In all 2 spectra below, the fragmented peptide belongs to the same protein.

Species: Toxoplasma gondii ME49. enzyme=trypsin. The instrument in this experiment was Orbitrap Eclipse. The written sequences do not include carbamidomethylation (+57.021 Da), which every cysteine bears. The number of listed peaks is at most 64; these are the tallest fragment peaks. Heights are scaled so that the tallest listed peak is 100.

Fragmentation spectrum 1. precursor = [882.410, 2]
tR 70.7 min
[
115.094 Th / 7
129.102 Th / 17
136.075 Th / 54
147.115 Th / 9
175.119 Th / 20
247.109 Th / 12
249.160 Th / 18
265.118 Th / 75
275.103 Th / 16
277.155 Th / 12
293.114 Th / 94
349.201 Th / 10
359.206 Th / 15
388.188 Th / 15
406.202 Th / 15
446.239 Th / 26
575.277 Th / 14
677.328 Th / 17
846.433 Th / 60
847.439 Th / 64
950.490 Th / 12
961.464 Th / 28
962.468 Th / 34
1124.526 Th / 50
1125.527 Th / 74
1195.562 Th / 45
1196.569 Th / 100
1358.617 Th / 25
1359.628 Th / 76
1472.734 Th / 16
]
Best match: EYLYAYDGLTESPSR, probability 99%
Fragment annotation:
y1 +R: 175.119
y3 +PS: 359.206
y4 +S: 446.239
y5 +E: 575.277
y8 +GLT: 846.433
y9 +D: 961.464
y10 +Y: 1124.526
y11 +A: 1195.562
y12 +Y: 1358.617
b2 +EY: 293.114
b3 +L: 406.202
b2-H2O: 275.103
b3-H2O: 388.188
a2: 265.118
internal-YL-CO: 249.160
internal-YL: 277.155
Y immonium: 136.075
y8 isotope: 847.439
y9 isotope: 962.468

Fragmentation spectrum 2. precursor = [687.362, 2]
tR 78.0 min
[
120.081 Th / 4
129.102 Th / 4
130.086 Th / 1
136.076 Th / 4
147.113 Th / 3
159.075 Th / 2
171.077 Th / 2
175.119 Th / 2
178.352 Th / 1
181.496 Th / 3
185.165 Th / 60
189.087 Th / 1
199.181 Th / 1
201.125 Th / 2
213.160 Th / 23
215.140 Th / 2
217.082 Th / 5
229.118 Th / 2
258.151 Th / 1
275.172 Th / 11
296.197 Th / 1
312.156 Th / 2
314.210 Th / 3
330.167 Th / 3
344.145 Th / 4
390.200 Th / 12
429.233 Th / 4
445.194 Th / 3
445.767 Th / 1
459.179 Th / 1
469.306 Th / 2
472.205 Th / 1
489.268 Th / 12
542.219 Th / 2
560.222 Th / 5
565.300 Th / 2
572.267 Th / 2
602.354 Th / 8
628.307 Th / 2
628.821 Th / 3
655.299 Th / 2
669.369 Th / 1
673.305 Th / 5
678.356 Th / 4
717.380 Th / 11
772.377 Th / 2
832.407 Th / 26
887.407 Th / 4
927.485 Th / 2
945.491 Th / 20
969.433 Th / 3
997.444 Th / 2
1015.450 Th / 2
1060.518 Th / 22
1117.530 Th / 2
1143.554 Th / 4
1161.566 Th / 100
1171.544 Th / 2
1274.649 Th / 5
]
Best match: VITDLDDIVDGAK, probability 99%
Fragment annotation:
y1 +K: 147.113
y3 +GA: 275.172
y4 +D: 390.200
y5 +V: 489.268
y6 +I: 602.354
y7 +D: 717.380
y8 +D: 832.407
y9 +L: 945.491
y10 +D: 1060.518
y11 +T: 1161.566
y12 +I: 1274.649
b2 +VI: 213.160
b3 +T: 314.210
b4 +D: 429.233
b7 +LDD: 772.377
y1-H2O: 129.102
y1-NH3: 130.086
y2-NH3: 201.125
y9-H2O: 927.485
y11-H2O: 1143.554
y12-H2O^2: 628.821
b3-H2O: 296.197
a2: 185.165
precursor-H2O^2: 678.356
internal-TD-CO: 189.087
internal-IT: 215.140
internal-TD: 217.082
internal-DL: 229.118
internal-ITD-H2O: 312.156
internal-ITD: 330.167
internal-DLD: 344.145
internal-TDLD: 445.194

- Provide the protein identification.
  Doublecortin domain-containing protein (TGME49_256030, A0A125YHL5).

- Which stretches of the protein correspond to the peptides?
  EYLYAYDGLTESPSR (103-117), VITDLDDIVDGAK (206-218).

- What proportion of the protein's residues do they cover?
  28/256 residues (11%).